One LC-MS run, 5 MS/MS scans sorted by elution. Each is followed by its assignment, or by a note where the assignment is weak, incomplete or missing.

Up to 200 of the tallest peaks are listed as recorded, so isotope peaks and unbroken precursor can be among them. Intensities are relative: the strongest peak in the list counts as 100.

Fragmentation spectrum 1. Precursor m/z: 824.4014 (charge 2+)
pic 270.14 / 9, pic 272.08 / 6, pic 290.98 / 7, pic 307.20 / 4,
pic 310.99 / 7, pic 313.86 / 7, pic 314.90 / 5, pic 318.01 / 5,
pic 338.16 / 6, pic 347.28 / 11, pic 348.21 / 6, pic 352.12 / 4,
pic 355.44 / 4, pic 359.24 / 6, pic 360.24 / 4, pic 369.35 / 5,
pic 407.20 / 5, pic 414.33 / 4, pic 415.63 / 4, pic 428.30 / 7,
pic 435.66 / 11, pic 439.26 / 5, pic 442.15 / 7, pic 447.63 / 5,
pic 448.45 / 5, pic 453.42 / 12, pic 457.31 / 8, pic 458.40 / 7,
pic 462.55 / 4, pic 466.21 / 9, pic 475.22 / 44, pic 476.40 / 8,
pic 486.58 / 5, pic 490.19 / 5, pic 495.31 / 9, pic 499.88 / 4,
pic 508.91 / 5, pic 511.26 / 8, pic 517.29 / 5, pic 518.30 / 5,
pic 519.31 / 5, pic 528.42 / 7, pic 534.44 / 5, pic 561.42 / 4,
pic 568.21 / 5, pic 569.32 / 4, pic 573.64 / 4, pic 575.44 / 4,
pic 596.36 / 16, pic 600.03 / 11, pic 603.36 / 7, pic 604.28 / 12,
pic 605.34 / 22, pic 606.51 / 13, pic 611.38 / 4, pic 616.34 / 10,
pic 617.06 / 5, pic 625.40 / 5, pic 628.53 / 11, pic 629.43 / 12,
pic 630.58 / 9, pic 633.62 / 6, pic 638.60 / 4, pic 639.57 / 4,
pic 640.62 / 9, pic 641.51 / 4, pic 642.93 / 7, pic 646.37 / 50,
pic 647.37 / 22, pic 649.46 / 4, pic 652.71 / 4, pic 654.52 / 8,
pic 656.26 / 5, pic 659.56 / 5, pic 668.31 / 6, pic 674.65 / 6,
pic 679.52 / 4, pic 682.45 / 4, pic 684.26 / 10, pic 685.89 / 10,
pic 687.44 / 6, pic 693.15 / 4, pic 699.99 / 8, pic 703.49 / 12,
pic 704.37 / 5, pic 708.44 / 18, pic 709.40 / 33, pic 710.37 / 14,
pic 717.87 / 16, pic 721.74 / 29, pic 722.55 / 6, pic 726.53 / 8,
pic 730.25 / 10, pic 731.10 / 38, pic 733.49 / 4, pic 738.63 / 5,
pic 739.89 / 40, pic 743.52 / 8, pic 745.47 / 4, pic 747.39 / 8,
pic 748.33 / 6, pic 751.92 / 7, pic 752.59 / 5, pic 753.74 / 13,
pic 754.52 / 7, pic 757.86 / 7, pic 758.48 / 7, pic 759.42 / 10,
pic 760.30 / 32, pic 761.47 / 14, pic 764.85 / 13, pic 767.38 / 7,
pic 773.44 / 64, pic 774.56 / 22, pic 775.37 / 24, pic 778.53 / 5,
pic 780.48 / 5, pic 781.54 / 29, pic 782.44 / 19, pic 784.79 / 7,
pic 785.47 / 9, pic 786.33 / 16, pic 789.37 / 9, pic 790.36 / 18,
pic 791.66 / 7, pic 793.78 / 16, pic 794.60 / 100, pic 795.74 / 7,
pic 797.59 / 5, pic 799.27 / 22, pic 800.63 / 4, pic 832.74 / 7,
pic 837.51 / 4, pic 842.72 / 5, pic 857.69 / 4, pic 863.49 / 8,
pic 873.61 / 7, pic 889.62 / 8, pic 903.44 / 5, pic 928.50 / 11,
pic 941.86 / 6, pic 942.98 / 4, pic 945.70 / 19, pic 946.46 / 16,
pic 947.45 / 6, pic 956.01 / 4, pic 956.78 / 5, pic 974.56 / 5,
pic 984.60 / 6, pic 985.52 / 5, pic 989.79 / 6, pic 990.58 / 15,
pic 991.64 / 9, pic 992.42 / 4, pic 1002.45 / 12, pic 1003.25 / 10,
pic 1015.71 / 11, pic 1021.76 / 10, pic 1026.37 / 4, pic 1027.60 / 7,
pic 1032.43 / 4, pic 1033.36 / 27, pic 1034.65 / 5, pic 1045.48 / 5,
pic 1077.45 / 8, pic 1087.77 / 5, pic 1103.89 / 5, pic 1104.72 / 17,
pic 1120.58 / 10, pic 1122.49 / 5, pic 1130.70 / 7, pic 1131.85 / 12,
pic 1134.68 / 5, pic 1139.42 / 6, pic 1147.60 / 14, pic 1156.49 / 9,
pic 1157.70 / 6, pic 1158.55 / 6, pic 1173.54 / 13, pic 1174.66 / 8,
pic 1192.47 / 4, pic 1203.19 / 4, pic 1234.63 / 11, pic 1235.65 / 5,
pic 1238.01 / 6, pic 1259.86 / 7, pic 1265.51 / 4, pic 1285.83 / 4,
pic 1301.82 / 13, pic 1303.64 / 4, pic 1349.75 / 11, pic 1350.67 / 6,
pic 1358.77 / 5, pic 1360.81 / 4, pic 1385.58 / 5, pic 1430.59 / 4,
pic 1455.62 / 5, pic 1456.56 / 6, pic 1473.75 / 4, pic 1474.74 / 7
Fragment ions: 347.28 y3, 475.22 y4, 646.37 y5, 759.42 y6, 945.70 y8, 1147.60 y10, 1234.63 y11, 1349.75 y12, 414.33 b4, 616.34 b6, 703.49 b7, 1002.45 b10, 1173.54 b11, 1473.75 b14, 457.31 y4-H2O, 629.43 y5-NH3, 928.50 y8-NH3, 1156.49 b11-NH3, 1385.58 b13-NH3, 476.40 y4 M+1, 647.37 y5 M+1, 704.37 b7 M+1, 1174.66 b11 M+1, 1235.65 y11 M+1, 1350.67 y12 M+1
Sequence: VAQDSDSEGLK[+43.0058]QTAR
Conf.: 0.90

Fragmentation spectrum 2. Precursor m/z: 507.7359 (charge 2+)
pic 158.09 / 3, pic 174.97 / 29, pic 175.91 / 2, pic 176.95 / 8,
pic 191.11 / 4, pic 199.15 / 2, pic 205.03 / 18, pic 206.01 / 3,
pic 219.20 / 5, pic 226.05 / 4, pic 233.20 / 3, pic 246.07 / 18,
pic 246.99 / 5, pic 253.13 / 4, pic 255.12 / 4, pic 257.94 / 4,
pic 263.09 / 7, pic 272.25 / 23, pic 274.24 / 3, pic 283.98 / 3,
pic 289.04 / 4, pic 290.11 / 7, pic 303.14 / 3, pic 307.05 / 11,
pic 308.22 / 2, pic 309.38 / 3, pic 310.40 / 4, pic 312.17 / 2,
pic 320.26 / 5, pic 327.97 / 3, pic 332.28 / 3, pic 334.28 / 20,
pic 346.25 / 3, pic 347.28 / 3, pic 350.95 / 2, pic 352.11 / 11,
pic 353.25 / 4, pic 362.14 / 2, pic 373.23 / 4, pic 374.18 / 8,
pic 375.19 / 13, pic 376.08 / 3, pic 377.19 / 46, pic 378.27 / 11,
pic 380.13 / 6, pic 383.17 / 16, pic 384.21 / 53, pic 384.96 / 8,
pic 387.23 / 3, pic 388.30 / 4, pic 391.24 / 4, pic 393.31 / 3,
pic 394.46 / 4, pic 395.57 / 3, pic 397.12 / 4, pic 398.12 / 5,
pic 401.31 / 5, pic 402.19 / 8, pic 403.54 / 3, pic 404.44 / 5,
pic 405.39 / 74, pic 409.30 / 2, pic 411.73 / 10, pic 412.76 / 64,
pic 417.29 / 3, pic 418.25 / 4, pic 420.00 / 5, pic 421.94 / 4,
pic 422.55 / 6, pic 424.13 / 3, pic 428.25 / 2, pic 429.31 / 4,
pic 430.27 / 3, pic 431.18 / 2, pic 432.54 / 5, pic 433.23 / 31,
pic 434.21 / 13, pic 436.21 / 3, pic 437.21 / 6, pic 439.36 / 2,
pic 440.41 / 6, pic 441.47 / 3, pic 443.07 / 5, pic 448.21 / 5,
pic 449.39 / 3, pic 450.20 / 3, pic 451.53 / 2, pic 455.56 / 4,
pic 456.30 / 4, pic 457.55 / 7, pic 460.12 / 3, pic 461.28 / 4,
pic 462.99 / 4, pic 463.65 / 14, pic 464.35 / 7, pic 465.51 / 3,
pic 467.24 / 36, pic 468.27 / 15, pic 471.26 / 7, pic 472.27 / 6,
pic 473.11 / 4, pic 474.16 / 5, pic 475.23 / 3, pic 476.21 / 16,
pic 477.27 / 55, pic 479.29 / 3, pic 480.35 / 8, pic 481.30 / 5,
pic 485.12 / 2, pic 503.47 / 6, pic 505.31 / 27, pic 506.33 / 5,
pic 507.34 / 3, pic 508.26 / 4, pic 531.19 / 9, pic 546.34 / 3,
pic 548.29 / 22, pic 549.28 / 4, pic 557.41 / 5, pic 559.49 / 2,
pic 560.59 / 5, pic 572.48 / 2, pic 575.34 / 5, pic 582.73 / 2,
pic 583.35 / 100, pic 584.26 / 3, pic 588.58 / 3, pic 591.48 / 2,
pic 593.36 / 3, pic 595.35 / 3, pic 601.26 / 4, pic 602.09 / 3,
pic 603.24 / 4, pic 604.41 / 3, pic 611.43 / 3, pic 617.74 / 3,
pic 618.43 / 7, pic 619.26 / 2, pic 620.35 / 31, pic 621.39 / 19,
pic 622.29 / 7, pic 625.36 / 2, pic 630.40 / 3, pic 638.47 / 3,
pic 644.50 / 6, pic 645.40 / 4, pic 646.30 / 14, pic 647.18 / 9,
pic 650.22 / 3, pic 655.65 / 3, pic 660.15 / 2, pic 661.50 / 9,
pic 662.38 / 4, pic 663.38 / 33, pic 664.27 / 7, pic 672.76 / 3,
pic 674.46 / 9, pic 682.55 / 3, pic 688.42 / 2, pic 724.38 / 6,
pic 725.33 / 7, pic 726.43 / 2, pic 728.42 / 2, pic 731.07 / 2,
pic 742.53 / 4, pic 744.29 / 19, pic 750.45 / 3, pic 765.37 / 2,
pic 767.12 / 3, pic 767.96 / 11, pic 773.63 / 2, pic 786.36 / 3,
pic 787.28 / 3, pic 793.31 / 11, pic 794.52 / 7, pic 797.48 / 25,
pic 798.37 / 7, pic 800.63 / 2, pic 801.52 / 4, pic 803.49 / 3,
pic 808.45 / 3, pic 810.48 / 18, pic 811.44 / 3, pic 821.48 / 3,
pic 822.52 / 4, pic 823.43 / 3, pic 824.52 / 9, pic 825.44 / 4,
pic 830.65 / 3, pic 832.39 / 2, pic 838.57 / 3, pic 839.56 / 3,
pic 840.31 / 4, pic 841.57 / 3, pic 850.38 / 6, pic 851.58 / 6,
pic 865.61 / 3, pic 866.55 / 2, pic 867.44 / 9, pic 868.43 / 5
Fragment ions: 174.97 y1, 377.19 y3, 548.29 y4, 663.38 y5, 810.48 y6, 867.44 y7, 205.03 b2, 352.11 b3, 467.24 b4, 725.33 b6, 272.25 y2-H2O, 531.19 y4-NH3, 646.30 y5-NH3, 793.31 y6-NH3, 334.28 b3-H2O, 620.35 b5-H2O, 378.27 y3 M+1, 468.27 b4 M+1, 549.28 y4 M+1, 664.27 y5 M+1, 726.43 b6 M+1, 811.44 y6 M+1, 868.43 y7 M+1
Sequence: FGFDK[+43.0058]SDR
Conf.: 0.90

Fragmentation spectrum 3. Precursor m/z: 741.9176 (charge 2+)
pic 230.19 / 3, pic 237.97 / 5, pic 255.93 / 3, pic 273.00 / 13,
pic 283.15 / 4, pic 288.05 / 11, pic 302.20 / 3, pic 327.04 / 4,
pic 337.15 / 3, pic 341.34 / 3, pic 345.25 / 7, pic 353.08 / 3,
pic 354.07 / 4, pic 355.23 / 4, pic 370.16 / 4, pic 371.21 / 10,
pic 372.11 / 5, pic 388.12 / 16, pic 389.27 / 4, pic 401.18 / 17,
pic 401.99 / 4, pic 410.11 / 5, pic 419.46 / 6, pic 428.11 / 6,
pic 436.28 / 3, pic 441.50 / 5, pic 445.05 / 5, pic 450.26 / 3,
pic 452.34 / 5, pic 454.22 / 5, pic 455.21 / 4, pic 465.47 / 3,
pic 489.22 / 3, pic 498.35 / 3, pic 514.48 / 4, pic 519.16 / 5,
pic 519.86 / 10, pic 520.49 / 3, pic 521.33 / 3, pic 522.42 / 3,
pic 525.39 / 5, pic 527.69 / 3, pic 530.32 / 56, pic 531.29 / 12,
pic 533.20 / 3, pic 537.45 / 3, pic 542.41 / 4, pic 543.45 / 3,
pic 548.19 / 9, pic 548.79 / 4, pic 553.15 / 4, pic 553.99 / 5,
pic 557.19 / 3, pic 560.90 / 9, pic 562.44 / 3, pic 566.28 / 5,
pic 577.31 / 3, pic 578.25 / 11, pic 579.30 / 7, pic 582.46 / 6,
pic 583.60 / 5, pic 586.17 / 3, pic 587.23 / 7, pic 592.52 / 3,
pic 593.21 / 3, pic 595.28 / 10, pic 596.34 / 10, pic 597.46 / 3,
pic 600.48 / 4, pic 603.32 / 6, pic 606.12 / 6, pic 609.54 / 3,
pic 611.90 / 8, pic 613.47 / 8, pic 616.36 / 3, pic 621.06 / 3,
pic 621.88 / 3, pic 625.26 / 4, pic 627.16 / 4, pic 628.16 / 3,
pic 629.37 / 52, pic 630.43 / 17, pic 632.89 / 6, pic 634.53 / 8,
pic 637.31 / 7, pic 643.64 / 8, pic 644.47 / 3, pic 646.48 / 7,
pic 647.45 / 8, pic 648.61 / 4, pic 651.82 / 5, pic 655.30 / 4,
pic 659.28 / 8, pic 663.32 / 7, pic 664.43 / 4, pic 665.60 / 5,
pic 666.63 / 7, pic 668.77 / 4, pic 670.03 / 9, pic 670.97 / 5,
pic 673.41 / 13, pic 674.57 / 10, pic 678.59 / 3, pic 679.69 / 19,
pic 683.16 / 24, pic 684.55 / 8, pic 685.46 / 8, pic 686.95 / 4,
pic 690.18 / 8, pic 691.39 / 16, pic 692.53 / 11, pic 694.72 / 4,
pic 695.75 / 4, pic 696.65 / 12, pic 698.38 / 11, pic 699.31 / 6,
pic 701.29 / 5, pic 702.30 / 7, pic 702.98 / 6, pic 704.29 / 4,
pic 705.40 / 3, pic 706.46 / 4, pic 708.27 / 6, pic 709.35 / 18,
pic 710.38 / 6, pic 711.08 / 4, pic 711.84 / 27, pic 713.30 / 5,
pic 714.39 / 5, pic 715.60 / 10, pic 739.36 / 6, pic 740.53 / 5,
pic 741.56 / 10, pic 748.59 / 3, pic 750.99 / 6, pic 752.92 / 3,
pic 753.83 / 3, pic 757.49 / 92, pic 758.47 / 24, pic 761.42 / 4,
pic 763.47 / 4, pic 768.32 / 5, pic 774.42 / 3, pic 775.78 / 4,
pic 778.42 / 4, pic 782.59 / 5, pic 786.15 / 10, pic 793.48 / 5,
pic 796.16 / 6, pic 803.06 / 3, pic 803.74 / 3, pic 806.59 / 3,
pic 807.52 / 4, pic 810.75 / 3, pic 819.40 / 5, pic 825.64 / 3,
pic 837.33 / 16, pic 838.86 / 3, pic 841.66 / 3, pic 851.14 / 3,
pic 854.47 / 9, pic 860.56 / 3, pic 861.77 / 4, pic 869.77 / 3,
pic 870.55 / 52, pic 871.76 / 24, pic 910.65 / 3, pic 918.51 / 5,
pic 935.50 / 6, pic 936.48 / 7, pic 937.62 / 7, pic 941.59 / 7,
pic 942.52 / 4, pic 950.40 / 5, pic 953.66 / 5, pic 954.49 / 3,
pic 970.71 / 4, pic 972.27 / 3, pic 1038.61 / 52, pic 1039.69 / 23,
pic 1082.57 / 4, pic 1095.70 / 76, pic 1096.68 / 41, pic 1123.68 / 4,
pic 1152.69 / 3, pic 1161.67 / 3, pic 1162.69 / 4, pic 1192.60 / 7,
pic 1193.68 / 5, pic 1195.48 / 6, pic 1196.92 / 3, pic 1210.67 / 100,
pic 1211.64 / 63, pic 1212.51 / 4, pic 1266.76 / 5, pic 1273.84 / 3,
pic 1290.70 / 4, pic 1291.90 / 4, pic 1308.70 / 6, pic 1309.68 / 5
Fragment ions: 288.05 y2, 401.18 y3, 530.32 y4, 629.37 y5, 757.49 y6, 870.55 y7, 941.59 y8, 1038.61 y9, 519.86 y9(2+), 1095.70 y10, 1210.67 y11, 691.39 y12(2+), 273.00 b2, 388.12 b3, 854.47 b8, 1082.57 b10, 1308.70 b12, 1192.60 y11-H2O, 371.21 b3-NH3, 595.28 b6-H2O, 709.35 b7-NH3, 837.33 b8-NH3, 935.50 b9-H2O, 936.48 b9-NH3, 1290.70 b12-H2O, 698.38 a7, 389.27 b3 M+1, 401.99 y3 M+1, 531.29 y4 M+1, 630.43 y5 M+1, 710.38 b7-NH3 M+1, 758.47 y6 M+1, 942.52 y8 M+1, 1039.69 y9 M+1, 1096.68 y10 M+1, 1211.64 y11 M+1, 1309.68 b12 M+1
Sequence: TK[+43.0058]DGPALQVELLR
Conf.: 0.90

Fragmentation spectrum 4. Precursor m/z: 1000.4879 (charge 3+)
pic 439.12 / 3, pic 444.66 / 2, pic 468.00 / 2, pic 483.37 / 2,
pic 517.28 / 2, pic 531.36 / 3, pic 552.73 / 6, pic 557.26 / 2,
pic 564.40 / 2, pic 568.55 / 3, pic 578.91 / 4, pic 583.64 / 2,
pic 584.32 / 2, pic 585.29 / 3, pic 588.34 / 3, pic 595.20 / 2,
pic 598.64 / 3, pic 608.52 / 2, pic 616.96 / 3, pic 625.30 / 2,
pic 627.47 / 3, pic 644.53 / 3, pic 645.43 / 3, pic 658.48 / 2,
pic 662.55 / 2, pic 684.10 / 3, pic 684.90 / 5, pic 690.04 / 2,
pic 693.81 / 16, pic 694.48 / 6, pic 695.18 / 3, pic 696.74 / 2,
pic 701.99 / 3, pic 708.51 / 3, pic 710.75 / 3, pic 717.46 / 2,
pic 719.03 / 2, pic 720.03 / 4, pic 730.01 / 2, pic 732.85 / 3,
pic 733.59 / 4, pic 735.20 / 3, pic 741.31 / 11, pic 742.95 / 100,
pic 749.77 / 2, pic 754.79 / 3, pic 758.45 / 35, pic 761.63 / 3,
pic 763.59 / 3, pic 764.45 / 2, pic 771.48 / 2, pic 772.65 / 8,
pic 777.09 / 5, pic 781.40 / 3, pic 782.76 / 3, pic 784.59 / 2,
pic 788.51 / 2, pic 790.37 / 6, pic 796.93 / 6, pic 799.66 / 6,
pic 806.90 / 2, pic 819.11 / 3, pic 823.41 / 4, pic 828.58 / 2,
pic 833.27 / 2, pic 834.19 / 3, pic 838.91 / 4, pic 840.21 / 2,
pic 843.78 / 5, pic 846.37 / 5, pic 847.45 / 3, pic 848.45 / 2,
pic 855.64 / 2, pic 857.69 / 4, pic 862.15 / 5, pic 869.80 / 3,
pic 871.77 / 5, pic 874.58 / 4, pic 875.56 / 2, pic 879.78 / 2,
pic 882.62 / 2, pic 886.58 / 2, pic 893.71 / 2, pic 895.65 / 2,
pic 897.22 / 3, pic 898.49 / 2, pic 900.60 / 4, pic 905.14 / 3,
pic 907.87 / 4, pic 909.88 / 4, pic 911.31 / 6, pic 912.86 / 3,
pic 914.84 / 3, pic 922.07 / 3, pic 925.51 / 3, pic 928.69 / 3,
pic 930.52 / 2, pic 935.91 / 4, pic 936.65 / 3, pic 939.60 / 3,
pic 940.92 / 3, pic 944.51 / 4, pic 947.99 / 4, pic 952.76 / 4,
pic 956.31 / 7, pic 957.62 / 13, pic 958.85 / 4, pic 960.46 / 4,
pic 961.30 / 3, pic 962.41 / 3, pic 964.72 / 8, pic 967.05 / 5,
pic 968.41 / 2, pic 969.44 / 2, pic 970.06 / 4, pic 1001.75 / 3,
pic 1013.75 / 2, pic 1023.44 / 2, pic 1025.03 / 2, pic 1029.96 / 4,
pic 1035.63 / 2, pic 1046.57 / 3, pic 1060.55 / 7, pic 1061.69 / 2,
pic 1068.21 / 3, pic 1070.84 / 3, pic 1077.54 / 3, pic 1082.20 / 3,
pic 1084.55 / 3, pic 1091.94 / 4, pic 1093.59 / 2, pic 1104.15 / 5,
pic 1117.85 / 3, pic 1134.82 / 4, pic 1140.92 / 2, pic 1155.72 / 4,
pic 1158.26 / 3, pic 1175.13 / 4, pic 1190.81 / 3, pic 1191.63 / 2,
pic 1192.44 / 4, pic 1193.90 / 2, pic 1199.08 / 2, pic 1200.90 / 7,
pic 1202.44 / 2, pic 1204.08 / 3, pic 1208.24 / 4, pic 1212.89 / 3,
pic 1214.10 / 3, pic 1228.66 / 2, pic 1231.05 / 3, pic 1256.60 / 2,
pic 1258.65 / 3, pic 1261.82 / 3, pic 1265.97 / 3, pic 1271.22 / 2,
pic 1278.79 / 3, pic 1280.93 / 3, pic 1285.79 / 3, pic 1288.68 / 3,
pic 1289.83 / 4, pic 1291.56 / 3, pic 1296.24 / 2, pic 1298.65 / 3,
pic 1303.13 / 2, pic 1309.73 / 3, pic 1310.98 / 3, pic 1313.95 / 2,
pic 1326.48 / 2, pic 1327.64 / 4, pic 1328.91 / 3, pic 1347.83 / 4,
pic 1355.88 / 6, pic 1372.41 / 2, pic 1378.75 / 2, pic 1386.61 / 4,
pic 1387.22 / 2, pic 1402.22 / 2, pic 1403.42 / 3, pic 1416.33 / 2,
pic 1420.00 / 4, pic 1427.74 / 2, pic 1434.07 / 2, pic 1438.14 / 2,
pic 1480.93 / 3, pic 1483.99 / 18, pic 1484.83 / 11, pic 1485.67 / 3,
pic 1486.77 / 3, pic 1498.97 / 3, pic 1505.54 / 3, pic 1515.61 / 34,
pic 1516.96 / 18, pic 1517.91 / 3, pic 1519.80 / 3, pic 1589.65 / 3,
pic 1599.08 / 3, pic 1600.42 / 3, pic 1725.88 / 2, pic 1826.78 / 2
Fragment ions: 644.53 y5, 1483.99 y13, 874.58 b8, 1060.55 b10, 1288.68 b12, 1515.61 b14, 758.45 b14(2+), 875.56 b8 M+1, 1061.69 b10 M+1, 1484.83 y13 M+1
Sequence: DGSISREEDANNNLPPPTFTAQQLIDR at M+1
Conf.: 0.85
Next best: another sequence or form, 0.15

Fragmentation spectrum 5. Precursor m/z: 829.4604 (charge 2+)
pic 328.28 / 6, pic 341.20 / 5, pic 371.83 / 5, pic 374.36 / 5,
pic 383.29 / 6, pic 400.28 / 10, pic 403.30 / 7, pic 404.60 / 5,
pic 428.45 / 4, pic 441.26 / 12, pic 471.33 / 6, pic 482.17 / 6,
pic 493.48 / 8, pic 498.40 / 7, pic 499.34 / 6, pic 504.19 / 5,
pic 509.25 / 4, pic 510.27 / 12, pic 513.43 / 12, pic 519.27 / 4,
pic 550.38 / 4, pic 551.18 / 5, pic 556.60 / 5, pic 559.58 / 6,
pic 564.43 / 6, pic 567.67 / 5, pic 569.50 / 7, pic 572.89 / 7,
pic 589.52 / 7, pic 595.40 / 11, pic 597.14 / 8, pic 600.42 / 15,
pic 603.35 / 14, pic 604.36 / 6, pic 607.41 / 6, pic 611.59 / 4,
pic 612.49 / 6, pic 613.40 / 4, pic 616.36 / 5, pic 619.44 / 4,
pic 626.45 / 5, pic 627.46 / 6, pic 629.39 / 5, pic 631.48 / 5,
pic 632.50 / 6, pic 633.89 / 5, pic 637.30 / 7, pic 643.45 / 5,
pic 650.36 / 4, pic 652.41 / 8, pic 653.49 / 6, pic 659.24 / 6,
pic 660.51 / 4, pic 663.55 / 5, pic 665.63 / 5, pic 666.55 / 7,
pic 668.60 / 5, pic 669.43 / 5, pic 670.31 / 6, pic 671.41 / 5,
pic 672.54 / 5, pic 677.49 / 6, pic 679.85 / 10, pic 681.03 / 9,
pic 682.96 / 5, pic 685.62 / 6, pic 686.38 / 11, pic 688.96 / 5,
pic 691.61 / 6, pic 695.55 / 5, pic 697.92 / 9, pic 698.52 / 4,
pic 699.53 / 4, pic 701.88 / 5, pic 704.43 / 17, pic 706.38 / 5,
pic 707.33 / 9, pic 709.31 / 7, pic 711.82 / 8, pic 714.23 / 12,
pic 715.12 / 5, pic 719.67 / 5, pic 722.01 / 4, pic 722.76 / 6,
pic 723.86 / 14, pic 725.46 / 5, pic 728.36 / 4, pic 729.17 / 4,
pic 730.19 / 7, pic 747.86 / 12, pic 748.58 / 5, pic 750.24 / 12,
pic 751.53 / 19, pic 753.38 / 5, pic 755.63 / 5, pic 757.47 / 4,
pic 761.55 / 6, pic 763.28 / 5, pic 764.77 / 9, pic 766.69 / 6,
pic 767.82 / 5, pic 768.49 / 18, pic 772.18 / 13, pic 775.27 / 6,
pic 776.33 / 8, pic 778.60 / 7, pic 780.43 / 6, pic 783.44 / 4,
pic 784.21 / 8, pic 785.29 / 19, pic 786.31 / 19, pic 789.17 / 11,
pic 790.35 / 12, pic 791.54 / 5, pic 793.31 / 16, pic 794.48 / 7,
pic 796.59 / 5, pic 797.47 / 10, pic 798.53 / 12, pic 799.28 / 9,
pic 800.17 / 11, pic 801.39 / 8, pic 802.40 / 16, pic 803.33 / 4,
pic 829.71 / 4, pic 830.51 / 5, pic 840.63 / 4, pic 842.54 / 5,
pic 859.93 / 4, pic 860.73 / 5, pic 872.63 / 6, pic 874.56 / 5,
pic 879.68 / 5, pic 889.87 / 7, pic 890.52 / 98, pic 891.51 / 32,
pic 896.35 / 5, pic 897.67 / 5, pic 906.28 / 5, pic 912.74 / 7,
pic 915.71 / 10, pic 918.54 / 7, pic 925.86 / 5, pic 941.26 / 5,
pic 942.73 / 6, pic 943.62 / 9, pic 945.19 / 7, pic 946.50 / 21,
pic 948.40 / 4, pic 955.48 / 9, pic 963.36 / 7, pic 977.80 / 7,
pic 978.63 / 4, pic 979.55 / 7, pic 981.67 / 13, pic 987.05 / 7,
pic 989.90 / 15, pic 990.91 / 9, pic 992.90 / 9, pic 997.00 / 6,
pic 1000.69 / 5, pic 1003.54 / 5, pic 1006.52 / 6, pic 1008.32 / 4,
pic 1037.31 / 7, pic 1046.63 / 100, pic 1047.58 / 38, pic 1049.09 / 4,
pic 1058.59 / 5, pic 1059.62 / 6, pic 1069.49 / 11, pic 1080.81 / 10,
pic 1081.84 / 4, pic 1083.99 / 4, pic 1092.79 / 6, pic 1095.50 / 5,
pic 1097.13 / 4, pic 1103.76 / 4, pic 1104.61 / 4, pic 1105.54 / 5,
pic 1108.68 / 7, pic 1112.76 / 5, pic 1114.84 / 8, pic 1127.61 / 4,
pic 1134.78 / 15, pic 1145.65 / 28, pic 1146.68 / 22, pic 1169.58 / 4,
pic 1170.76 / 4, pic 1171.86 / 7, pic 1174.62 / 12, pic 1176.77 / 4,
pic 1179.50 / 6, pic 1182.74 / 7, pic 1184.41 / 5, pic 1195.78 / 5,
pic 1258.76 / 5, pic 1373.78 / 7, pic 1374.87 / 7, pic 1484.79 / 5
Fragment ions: 403.30 y3, 603.35 y5, 704.43 y6, 890.52 y8, 1046.63 y10, 1145.65 y11, 1258.76 y12, 1373.78 y13, 400.28 b3, 513.43 b4, 612.49 b5, 669.43 b6, 768.49 b7, 686.38 y6-H2O, 802.40 y7-NH3, 1127.61 y11-H2O, 383.29 b3-NH3, 595.40 b5-NH3, 652.41 b6-NH3, 751.53 b7-NH3, 604.36 y5 M+1, 803.33 y7-NH3 M+1, 891.51 y8 M+1, 1047.58 y10 M+1, 1146.68 y11 M+1, 1374.87 y13 M+1
Sequence: LK[+43.0058]DIVGVADTSLEVR
Conf.: 0.65
Next best: [+43.0058]-LKDIVGVADTSLEVR, 0.25

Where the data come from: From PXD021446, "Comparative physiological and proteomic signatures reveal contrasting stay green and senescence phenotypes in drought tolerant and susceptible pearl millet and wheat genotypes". Species listed for the study: Triticum aestivum and [Pennisetum] glaucum subsp. monodii. Comparative physiological and proteomic study of drought stress responses in drought-tolerant and susceptible genotypes of pearl millet (843-22B, ICTP8203) and wheat (White Fife, TRI 5630). Roots, leaves and seeds were collected from well-watered control and drought-stressed plants with four biological replicates per condition to define stay-green and senescence proteome signatures. Recorded for this sample: extract: total protein, SDS-PAGE pre-fractionated, in-gel tryptic digest. The digestion used trypsin. The peptide ions were fragmented by CID; the mass spectrometer was LTQ Orbitrap Elite. Fragment m/z values are accurate only to about 0.5.